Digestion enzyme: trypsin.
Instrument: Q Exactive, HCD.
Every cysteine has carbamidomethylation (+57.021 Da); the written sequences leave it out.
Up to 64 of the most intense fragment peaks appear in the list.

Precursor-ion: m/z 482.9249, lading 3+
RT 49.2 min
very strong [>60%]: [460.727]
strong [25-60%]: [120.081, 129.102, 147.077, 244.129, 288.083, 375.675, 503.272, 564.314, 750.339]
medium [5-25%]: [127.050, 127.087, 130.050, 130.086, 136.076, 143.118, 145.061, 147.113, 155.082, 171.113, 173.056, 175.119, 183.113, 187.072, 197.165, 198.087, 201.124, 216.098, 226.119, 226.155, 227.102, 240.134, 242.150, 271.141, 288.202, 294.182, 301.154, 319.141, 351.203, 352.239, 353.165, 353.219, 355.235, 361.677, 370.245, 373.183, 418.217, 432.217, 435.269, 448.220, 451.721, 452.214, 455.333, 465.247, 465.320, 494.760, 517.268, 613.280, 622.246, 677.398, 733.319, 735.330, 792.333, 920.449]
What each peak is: y1 147.08 | y2 244.13 | y3 301.15 | b2 226.16 | b5 613.28 | b6 750.34 | b6^2 375.68 | b7^2 432.22 | b8 920.45 | b8^2 460.73 | b9^2 517.27 | y1-NH3 130.05 | y2-H2O 226.12 | y2-NH3 227.10 | b6-NH3 733.32 | b8-H2O^2 451.72 | b8-NH3^2 452.21 | int. PEEEH 622.25 | int. PEEEHL 735.33
Proposed peptide: KPEEEHLGILGPQ (prob. 0.99)
Modified residues: none
Chemical formula: C64H103N17O21
Calculated mass: 1445.7514 Da
Precursor error: +1.0 ppm
Intensity explained: 40%
Bonds covered: 9 of 12
Neutral mass: 1445.753 Da
Termini: one end was not made by the enzyme